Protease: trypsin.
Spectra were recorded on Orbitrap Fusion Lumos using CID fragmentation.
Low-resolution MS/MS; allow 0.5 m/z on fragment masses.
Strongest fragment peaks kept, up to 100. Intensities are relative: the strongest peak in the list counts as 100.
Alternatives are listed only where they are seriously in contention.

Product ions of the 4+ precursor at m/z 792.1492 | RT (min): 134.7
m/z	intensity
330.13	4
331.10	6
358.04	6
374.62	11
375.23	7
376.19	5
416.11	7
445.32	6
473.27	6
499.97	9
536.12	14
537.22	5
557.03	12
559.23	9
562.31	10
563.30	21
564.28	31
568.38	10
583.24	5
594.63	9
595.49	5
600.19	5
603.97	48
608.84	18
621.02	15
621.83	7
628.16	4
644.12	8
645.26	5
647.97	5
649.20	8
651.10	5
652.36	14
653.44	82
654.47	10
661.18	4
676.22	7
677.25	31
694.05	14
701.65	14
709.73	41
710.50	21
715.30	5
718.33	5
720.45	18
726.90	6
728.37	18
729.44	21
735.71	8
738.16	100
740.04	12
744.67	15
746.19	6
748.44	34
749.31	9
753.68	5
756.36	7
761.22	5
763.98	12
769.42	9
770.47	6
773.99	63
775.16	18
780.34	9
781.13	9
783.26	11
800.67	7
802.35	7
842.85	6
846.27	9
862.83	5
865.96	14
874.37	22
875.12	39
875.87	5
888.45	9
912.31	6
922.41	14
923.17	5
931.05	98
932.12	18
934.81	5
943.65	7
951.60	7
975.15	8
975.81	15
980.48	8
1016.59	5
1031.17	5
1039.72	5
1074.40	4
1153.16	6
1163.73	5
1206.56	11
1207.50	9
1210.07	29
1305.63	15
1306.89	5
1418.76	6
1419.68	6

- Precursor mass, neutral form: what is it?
  Multiplying (m/z − 1.00728) by 4 gives a neutral mass of 3164.568 Da.

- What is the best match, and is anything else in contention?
  [+229.1629]-DVLSGDGFDAVIC[+57.0215]LGNSFAHLPDC[+57.0215]K[+229.1629]
Certainty: 0.99

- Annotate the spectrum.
  y6^2+ = 499.97 | b10^2+ = 603.97 | y8^2+ = 608.84 | y9^2+ = 652.36 | b11^2+ = 653.44 | b12^2+ or y10^2+ = 709.73 | y11^2+ = 738.16 | y4 = 748.44 | y4 M+1 = 749.31 | y13^2+ = 874.37 | b15^2+ = 875.12 | y14^2+ = 931.05 | b17^2+ = 975.81 | b20^2+ = 1153.16 | b10 = 1206.56 | b10 M+1 = 1207.50 | b21^2+ = 1210.07 | b11 = 1305.63 | b12 = 1418.76 | b12 M+1 = 1419.68

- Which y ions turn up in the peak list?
  y4, y6, y8, y9, y11, y13 and y14.

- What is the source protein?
  Glycine N-methyltransferase (Gnmt, Q9QXF8), residues 124 to 148.